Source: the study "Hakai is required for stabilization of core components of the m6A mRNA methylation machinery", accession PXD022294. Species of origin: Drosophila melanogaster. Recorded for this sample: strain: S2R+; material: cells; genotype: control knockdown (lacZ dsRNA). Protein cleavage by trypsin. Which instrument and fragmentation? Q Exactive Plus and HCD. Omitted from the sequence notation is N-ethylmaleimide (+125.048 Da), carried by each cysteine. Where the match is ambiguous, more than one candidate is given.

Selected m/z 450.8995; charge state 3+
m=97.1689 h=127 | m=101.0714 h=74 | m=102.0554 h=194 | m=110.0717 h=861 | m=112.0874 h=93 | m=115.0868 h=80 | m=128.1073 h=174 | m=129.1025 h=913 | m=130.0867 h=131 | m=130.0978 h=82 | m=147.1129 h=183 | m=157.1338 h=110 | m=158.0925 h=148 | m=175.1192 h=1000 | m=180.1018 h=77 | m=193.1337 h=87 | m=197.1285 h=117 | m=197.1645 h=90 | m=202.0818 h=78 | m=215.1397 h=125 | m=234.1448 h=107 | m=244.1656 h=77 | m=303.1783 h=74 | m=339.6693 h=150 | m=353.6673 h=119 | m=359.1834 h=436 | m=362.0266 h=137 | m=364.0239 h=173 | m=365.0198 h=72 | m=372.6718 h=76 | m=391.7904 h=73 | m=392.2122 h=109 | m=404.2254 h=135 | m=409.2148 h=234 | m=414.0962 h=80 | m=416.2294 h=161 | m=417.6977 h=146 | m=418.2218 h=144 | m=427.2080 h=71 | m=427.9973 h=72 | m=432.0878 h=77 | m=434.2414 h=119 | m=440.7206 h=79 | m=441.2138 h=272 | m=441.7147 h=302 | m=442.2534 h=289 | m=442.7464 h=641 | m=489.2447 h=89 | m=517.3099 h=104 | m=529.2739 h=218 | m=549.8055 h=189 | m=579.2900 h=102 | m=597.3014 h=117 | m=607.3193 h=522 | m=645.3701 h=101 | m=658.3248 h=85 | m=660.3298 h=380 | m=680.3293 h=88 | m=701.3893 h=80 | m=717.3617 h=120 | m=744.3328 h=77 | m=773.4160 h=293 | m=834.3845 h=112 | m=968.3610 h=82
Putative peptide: HN(+0.98)RPAEGALQTR
Estimated confidence: 0.98
Modified residues: deamidation on N2
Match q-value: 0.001
Protein: Clathrin heavy chain (Chc, P29742)
Position in protein: 573-584
Organism: Drosophila melanogaster
Assignments:
175.1192,y(1)
110.0717,imm H
607.3193,y(11)^2
102.0554,imm E
549.8055,y(10)^2
158.0925,y(1)-NH3
417.6977,b(8)^2
404.2254,y(3)
353.6673,b(6)^2
834.3845,b(8)
517.3099,y(4)
645.3701,y(6)
112.0874,imm R-NH3
101.0714,imm Q